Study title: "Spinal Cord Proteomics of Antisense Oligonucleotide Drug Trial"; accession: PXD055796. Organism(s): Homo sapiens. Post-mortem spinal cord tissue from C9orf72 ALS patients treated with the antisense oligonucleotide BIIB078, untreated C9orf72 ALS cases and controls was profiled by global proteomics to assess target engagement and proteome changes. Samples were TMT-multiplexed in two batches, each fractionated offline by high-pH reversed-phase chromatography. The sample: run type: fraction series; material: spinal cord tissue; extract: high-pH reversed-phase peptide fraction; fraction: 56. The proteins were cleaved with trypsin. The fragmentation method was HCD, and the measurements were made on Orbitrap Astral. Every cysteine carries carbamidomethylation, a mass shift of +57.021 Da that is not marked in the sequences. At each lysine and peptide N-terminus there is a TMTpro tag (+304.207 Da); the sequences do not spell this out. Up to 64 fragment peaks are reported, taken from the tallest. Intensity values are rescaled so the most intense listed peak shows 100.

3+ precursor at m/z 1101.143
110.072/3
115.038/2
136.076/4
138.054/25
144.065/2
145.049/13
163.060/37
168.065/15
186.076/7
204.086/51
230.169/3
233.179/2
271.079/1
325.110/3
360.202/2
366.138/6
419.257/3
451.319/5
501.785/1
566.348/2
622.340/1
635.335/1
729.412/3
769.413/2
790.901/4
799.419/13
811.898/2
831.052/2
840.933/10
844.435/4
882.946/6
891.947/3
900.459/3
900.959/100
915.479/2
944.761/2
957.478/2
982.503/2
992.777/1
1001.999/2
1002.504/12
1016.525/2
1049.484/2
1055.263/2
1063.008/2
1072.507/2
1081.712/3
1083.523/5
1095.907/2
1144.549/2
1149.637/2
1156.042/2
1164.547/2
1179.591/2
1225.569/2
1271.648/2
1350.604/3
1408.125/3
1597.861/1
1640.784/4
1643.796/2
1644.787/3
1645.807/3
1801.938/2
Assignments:
y1 +K	451.319
y2 +D	566.348
y3 +Y	729.412
y4 +D	844.435
y5 +A	915.479
y6 +T	1016.525
y7 +Y	1179.591
b1 +N	419.257
HexNAc fragment oxonium	138.054
HexNAc fragment oxonium	144.065
HexNAc-2H2O oxonium	168.065
HexNAc-H2O oxonium	186.076
HexNAc oxonium	204.086
HexHexNAc oxonium	366.138
Y0++	799.419
Y1++	900.959
Y2++	1002.504
Y3++	1083.523
Y4++	1164.547
Y0	1597.861
imm(Y)	136.076
Plausible peptides:
1. N(+1702.58)YTADYDK via the M+1 peak, probability 90%
Mods: an N-glycan of composition HexNAc2Hex8 on N1; Calculated mass: 3299.4094 Da; Share of listed intensity explained: 64%; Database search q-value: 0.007